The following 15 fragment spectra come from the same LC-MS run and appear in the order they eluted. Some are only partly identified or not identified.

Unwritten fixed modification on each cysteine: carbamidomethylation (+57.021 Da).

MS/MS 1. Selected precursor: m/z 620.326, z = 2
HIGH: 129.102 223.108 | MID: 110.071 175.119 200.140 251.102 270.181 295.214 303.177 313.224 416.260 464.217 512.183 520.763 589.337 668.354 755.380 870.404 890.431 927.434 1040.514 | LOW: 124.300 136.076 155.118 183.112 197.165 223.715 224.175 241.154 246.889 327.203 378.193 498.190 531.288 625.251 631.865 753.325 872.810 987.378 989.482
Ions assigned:
175.119	y1+ +R
303.177	y2+ +Q
416.260	y3+ +L
531.288	y4+ +D
668.354	y5+ +H
755.380	y6+ +S
378.193	y6++
870.404	y7+ +D
927.434	y8+ +G
464.217	y8++
1040.514	y9+ +L
520.763	y9++
200.140	b2+ +AK
313.224	b3+ +L
183.112	b2-NH3+
295.214	b3-H2O+
110.071	immonium H
Proposed sequence: AKLGDSHDLQR 99%
Mods: none
Calculated monoisotopic mass: 1238.6367 Da
Protein's organism: Mus musculus
Observed mass: 1238.637 Da

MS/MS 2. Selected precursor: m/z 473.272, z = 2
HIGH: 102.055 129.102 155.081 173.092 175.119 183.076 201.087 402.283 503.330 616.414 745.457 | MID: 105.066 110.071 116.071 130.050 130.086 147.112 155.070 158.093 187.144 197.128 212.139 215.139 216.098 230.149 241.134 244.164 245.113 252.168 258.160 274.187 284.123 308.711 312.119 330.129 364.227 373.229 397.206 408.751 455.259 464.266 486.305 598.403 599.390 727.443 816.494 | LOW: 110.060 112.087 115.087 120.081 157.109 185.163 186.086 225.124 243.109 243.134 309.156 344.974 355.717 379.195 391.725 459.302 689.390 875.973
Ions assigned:
175.119	y1+ +R
274.187	y2+ +V
402.283	y3+ +K
503.330	y4+ +T
252.168	y4++
616.414	y5+ +L
308.711	y5++
745.457	y6+ +E
373.229	y6++
816.494	y7+ +A
408.751	y7++
201.087	b2+ +EA
330.129	b3+ +E
157.109	y1-H2O+
158.093	y1-NH3+
486.305	y4-NH3+
598.403	y5-H2O+
599.390	y5-NH3+
727.443	y6-H2O+
364.227	y6-H2O++
183.076	b2-H2O+
312.119	b3-H2O+
102.055	a1+
173.092	a2+
464.266	p-H2O++
187.144	int LT-CO
197.128	int LT-H2O
212.139	int TK-H2O
215.139	int LT
225.124	int EL-H2O
230.149	int TK
243.134	int EL
112.087	immonium R-NH3
Proposed sequence: EAELTKVR 99%
Mods: none
Calculated monoisotopic mass: 944.5291 Da
Protein's organism: Mus musculus
Observed mass: 944.529 Da

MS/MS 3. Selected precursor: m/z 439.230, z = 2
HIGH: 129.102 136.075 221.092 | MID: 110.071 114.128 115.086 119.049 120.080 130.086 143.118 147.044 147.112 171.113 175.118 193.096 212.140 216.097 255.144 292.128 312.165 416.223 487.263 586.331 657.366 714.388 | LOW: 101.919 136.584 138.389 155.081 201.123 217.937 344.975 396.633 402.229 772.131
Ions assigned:
175.118	y1+ +R
586.331	y5+
657.366	y6+ +A
714.388	y7+ +G
221.092	b2+ +YG
292.128	b3+ +A
193.096	a2+
201.123	int LS
136.075	immonium Y
Proposed sequence: YGAPNLSR 98%
Mods: none
Calculated monoisotopic mass: 876.4454 Da
Protein's organism: Mus musculus
Observed mass: 876.445 Da

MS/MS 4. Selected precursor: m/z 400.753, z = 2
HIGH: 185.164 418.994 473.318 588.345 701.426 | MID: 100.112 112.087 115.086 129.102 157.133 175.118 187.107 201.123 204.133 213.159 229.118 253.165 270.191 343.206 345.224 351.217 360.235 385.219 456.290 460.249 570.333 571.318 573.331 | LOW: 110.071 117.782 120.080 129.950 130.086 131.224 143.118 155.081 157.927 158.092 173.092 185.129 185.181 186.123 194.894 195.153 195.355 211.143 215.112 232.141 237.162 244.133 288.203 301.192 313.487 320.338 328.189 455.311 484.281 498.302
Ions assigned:
204.133	y2+ +GK
360.235	y3+ +R
473.318	y4+ +L
237.162	y4++
588.345	y5+ +D
701.426	y6+ +L
351.217	y6++
213.159	b2+ +VL
328.189	b3+ +D
129.102	y1-H2O+
130.086	y1-NH3+
186.123	y2-H2O+
187.107	y2-NH3+
343.206	y3-NH3+
456.290	y4-NH3+
570.333	y5-H2O+
571.318	y5-NH3+
185.164	a2+
201.123	int LD-CO
229.118	int LD
270.191	int LR
385.219	int DLR
498.302	int LDLR
112.087	immonium R-NH3
Proposed sequence: VLDLRGK 95%
Mods: none
Calculated monoisotopic mass: 799.4916 Da
Protein's organism: Mus musculus
Observed mass: 799.491 Da

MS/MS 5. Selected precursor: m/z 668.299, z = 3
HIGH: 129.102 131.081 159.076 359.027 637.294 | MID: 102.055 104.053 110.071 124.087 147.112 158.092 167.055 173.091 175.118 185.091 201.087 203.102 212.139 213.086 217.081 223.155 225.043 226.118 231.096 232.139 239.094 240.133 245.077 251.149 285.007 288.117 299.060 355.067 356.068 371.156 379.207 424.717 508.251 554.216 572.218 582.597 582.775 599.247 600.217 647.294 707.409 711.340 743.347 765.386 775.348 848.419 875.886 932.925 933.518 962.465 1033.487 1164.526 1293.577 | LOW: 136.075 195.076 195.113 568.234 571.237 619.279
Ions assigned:
175.118	y1+ +R
232.139	y2+ +G
379.207	y3+ +F
508.251	y4+ +E
637.294	y5+ +E
765.386	y6+ +K
743.347	y12++
159.076	b2+ +SA
288.117	b3+ +E
775.348	b7+
158.092	y1-NH3+
619.279	y5-H2O+
711.340	y12-CH4SO++
371.156	b4-H2O+
131.081	a2+
102.055	immonium E
104.053	immonium M
Proposed sequence: SAETEKEM[Oxidation]ANMKEEFGR 60% or SAETEKEMANM[Oxidation]KEEFGR 40%
Protein's organism: Mus musculus
Observed mass: 2001.875 Da

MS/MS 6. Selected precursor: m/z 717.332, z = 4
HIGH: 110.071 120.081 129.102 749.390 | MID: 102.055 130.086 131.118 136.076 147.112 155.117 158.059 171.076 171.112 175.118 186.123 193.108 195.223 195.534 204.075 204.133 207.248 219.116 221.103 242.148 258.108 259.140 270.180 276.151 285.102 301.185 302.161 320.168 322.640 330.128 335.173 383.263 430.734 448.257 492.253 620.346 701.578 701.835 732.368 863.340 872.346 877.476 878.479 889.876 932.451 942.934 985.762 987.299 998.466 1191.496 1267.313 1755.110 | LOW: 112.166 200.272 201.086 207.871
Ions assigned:
147.112	y1+ +K
204.133	y2+ +G
301.185	y3+ +P
620.346	y5+ +YR
749.390	y6+ +E
877.476	y7+ +K
285.102	b2+ +HM[Oxidation]
872.346	b14++
129.102	y1-H2O+
130.086	y1-NH3+
186.123	y2-H2O+
302.161	y5-NH3++
732.368	y6-NH3+
430.734	y7-NH3++
221.103	b2-CH4SO+
320.168	b3-CH4SO+
863.340	b14-H2O++
102.055	immonium E
110.071	immonium H
120.081	immonium F
136.076	immonium Y
878.479	y7+ iso1
Proposed sequence: HM[Oxidation]VNEEDENQDRETVFKEYRPGK 90%
Mods: oxidation on M2
Calculated monoisotopic mass: 2865.2988 Da
Protein's organism: Mus musculus
Observed mass: 2865.299 Da

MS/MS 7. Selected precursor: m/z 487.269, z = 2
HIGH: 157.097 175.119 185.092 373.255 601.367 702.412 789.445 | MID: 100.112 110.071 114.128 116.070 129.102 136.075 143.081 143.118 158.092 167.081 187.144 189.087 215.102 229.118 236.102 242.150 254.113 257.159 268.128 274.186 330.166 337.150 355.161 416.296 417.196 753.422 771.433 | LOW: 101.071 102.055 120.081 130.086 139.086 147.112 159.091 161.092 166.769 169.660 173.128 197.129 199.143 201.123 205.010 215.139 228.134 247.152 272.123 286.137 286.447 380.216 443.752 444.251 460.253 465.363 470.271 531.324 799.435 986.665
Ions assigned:
175.119	y1+ +R
274.186	y2+ +V
373.255	y3+ +V
601.367	y5+ +ID
702.412	y6+ +T
789.445	y7+ +S
443.752	y8++ +P
185.092	b2+ +SP
272.123	b3+ +S
158.092	y1-NH3+
257.159	y2-NH3+
470.271	y4-H2O+
771.433	y7-H2O+
167.081	b2-H2O+
254.113	b3-H2O+
355.161	b4-H2O+
157.097	a2+
161.092	int ST-CO
187.144	int TI-CO
189.087	int ST
197.129	int TI-H2O
199.143	int VV
201.123	int ID-CO
215.102	int DV
215.139	int TI
229.118	int ID
268.128	int PST-H2O
286.137	int PST
330.166	int TID
417.196	int STID
444.251	y8++ iso1
Proposed sequence: SPSTIDVVR 99%
Mods: none
Calculated monoisotopic mass: 972.5240 Da
Protein's organism: Mus musculus
Observed mass: 972.523 Da

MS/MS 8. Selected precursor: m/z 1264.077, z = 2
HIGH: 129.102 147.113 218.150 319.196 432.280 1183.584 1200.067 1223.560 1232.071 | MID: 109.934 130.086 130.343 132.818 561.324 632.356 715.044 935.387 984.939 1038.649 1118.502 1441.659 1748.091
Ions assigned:
147.113	y1+ +K
218.150	y2+ +A
319.196	y3+ +T
432.280	y4+ +L
561.324	y5+ +E
632.356	y6+ +A
129.102	y1-H2O+
130.086	y1-NH3+
1183.584	b10-CH4SO+
1232.071	p-CH4SO++
Proposed sequence: VKEM[Oxidation]TERLEDEEEM[Oxidation]NAELTAK 90%
Mods: oxidation on M4 and oxidation on M14
Calculated monoisotopic mass: 2526.1466 Da
Observed mass: 2526.139 Da

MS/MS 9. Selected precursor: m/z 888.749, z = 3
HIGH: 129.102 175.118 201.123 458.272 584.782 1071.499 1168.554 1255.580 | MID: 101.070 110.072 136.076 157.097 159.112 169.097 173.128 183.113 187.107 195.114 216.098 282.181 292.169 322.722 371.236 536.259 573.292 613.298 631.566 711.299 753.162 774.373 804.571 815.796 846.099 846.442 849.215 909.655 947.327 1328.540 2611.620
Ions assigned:
175.118	y1+ +R
371.236	y3+ +PV
458.272	y4+ +S
573.292	y5+ +D
774.373	y7+ +NS
1071.499	y10+ +PAE
536.259	y10++
1168.554	y11+ +P
584.782	y11++
1255.580	y12+ +S
201.123	b2+ +LS
183.113	b2-H2O+
282.181	b3-H2O+
173.128	a2+
159.112	int SV-CO
169.097	int PA
187.107	int SV
195.114	int PP
216.098	int NT
136.076	immonium Y
Proposed sequence: LSVDNNTSATDYKSPPAENSDSPVR 90%
Mods: none
Calculated monoisotopic mass: 2663.2311 Da
Protein's organism: Mus musculus
Observed mass: 2663.225 Da

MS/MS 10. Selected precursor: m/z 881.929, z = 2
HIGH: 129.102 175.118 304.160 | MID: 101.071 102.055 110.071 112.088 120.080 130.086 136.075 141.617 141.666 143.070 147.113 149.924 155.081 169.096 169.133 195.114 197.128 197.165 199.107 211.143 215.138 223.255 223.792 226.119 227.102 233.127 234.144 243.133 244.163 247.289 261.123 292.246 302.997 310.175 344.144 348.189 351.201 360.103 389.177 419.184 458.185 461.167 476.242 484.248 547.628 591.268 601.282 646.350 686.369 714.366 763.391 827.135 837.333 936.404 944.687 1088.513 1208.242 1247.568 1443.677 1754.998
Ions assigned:
147.113	y1+ +K
234.144	y2+ +S
348.189	y3+ +N
476.242	y4+ +Q
591.268	y5+ +D
837.333	y7+ +MD
936.404	y8+ +V
601.282	b5+
714.366	b6+ +I
129.102	y1-H2O+
130.086	y1-NH3+
686.369	a6+
101.071	immonium Q
102.055	immonium E
Proposed sequence: KLEDDILVMDDQNSK 99%
Mods: none
Calculated monoisotopic mass: 1761.8455 Da
Protein's organism: Mus musculus
Observed mass: 1761.843 Da

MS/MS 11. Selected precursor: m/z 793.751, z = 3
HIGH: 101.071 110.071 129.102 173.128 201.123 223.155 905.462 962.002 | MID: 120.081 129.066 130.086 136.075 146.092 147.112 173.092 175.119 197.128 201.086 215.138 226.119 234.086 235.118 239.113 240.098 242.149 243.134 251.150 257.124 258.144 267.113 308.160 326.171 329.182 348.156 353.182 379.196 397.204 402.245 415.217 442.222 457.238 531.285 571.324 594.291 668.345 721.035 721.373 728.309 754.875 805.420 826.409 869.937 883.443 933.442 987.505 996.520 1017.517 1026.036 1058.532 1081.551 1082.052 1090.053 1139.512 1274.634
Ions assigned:
175.119	y1+ +R
402.245	y3+ +VQ
531.285	y4+ +E
668.345	y5+ +H
826.409	y7+ +SA
883.443	y8+ +G
442.222	y8++
996.520	y9+ +L
805.420	y14++
869.937	y15++ +E
905.462	y16++ +A
962.002	y17++ +L
1026.036	y18++ +Q
1090.053	y19++ +Q
201.123	b2+ +SL
329.182	b3+ +Q
457.238	b4+ +Q
721.373	y6-H2O+
1017.517	y18-NH3++
1081.551	y19-NH3++
173.128	a2+
173.092	int AE-CO
201.086	int AE
242.149	int LQ
257.124	int QQ
258.144	int LGS
101.071	immonium Q
110.071	immonium H
1082.052	y19-NH3++ iso1
Proposed sequence: SLQQLAEERSQLLGSAHEVQR 99%
Mods: none
Calculated monoisotopic mass: 2378.2302 Da
Protein's organism: Mus musculus
Observed mass: 2378.231 Da

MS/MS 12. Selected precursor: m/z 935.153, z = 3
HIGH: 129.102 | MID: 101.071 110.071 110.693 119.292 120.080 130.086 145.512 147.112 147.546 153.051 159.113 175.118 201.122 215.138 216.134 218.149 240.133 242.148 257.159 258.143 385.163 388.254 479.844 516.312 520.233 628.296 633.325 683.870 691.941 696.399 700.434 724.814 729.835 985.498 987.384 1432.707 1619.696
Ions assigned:
147.112	y1+ +K
388.254	y3+ +LQ
516.312	y4+ +Q
700.434	y6+ +AL
258.143	b2+ +KE
520.233	b4+ +FD
633.325	b5+ +I
129.102	y1-H2O+
130.086	y1-NH3+
257.159	y2-H2O+
240.133	b2-H2O+
101.071	immonium Q
120.080	immonium F
Proposed sequence: KEFDISQQNSKIEDEQALALQLQK 90%
Mods: none
Calculated monoisotopic mass: 2802.4400 Da
Protein's organism: Mus musculus
Observed mass: 2802.437 Da

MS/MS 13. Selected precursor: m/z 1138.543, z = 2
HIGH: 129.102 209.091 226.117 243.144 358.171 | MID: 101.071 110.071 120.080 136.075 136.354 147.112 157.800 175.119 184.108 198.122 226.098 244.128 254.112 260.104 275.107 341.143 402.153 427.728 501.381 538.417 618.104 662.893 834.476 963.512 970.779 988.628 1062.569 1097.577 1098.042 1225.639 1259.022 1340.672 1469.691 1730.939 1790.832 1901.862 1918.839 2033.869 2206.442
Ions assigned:
147.112	y1+ +K
834.476	y7+
963.512	y8+ +E
1062.569	y9+ +V
1225.639	y10+ +Y
1340.672	y11+ +D
1469.691	y12+ +E
1790.832	y15+ +GTY
243.144	b2+ +NK
358.171	b3+ +D
129.102	y1-H2O+
244.128	y2-H2O+
1901.862	y16-NH3+
226.117	b2-NH3+
341.143	b3-NH3+
101.071	immonium Q
120.080	immonium F
136.075	immonium Y
Proposed sequence: NKDQGTYEDYVEGLRVFDK 90%
Mods: none
Calculated monoisotopic mass: 2275.0757 Da
Protein's organism: Mus musculus
Observed mass: 2275.071 Da

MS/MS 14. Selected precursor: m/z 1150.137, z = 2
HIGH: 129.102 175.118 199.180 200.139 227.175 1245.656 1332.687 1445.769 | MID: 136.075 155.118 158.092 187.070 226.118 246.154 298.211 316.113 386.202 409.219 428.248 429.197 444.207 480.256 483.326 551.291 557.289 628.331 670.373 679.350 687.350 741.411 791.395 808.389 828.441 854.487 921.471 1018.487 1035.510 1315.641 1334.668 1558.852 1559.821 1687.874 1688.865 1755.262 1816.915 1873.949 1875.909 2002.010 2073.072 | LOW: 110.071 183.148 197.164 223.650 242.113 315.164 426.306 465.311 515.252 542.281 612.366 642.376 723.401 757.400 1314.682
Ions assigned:
175.118	y1+ +R
246.154	y2+ +A
409.219	y3+ +Y
480.256	y4+ +A
551.291	y5+ +A
679.350	y6+ +Q
808.389	y7+ +E
921.471	y8+ +L
1035.510	y9+ +N
1245.656	y11+ +PL
1332.687	y12+ +S
1445.769	y13+ +L
723.401	y13++
1558.852	y14+ +L
1687.874	y15+ +E
1816.915	y16+ +E
1873.949	y17+ +G
2073.072	y19+ +AK
227.175	b2+ +II
298.211	b3+ +A
426.306	b4+ +K
483.326	b5+ +G
612.366	b6+ +E
741.411	b7+ +E
854.487	b8+ +L
158.092	y1-NH3+
1018.487	y9-NH3+
1314.682	y12-H2O+
1315.641	y12-NH3+
465.311	b5-H2O+
199.180	a2+
187.070	int GE
200.139	int AK
315.164	int KGE
316.113	int GEE
386.202	int AKGE
429.197	int GEEL
444.207	int KGEE
136.075	immonium Y
1688.865	y15+ iso1
Proposed sequence: IIAKGEELLSPLNLEQAAYAR 99%
Mods: none
Calculated monoisotopic mass: 2298.2583 Da
Protein's organism: Mus musculus
Observed mass: 2298.259 Da

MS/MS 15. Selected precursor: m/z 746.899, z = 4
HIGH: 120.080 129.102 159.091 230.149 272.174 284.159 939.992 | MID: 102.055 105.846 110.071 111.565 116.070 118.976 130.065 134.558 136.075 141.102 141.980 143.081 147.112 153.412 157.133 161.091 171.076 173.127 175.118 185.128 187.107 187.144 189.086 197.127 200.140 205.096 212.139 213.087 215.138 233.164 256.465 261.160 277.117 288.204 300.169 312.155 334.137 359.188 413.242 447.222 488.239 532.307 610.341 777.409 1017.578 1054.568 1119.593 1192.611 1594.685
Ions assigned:
175.118	y1+ +R
610.341	y5+
777.409	y13++
939.992	y16++ +PLD
1054.568	y18++ +TK
1192.611	y20++ +FE
189.086	b2+ +ST
488.239	b4+ +LW
171.076	b2-H2O+
284.159	b3-H2O+
161.091	a2+
334.137	int DAF
359.188	int ETK
447.222	int LDAF
102.055	immonium E
110.071	immonium H
120.080	immonium F
159.091	immonium W
Proposed sequence: STLWLFETKPLDAFRDQVQVGHLQR 90%
Mods: none
Calculated monoisotopic mass: 2983.5668 Da
Protein's organism: Mus musculus
Observed mass: 2983.567 Da

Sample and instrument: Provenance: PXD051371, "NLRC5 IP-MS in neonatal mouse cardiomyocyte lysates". The sample was taken from Mus musculus. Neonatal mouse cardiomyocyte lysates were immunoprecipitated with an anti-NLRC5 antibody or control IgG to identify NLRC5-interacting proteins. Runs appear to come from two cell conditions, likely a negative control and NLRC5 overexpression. Protease: trypsin. Spectra from Q Exactive HF, fragmentation method HCD.